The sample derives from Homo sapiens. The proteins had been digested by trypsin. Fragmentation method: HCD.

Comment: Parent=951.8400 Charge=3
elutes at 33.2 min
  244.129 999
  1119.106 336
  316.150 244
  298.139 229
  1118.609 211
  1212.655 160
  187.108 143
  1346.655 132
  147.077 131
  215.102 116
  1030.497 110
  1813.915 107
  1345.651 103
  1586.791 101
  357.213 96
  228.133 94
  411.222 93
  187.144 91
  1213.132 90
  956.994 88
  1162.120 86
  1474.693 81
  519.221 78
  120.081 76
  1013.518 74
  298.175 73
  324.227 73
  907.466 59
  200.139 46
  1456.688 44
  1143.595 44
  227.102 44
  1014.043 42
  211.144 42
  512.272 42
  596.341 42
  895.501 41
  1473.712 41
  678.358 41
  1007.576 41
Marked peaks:
- y6, 678.358
- y10, 1030.497
- y11, 1143.595
- y13, 1345.651
- y14, 1473.712
- y15, 1586.791
- y17, 1813.915
- y17²⁺, 907.466
- y18²⁺, 956.994
- y21²⁺, 1118.609
- y22²⁺, 1162.120
- y23²⁺, 1212.655
- b2, 215.102
- b3, 316.150
- y2-NH3, 244.129
- y14-NH3, 1456.688
- b3-H2O, 298.139
- b4-H2O, 411.222
- b5-H2O, 512.272
- a2, 187.108
- int NL-CO, 200.139
- int PL, 211.144
- int NL, 228.133
- int SPL, 298.175
- int PLL, 324.227
- F immonium, 120.081
- y21²⁺ 13C, 1119.106
- y13 13C, 1346.655
Top candidate: DVTLTSPLLVNLLQSDISAGHFGVNNK via the M+1 peak, 90%
Monoisotopic mass: 2851.5080 Da | Bond coverage: 13 of 26 | Taxon: Homo sapiens | Residues whose order the peaks leave open: D1-V2, P7-L9, N11-L12, S15-D16, S18-H21, F22-K27